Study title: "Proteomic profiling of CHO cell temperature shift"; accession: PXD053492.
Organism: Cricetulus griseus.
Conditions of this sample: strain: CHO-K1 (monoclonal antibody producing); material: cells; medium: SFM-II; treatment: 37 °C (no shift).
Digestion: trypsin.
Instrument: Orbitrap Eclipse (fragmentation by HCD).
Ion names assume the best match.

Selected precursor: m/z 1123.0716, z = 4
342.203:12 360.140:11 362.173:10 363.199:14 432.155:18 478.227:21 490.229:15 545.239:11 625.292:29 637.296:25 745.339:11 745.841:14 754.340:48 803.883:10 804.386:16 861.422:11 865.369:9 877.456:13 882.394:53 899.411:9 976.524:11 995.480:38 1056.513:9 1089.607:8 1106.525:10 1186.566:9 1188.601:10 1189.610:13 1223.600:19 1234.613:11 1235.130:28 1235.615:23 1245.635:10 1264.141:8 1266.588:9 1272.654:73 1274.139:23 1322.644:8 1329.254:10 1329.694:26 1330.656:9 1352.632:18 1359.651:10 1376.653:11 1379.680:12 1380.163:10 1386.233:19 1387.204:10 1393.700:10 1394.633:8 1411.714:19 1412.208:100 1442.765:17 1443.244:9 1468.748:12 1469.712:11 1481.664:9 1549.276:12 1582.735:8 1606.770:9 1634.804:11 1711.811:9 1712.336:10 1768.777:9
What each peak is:
- 1272.65: y22²⁺
- 342.20: b3 +VLE
- 861.42: b7
- 1376.65: b12
- 1606.77: b14 +MV
- 1264.14: y22-NH3²⁺
Leading candidate: VLEMPYQGEELSMVILLPEDIEDESTGLKKIEEQLTLEK (prob. 60%)
Neutral mass: 4488.257 Da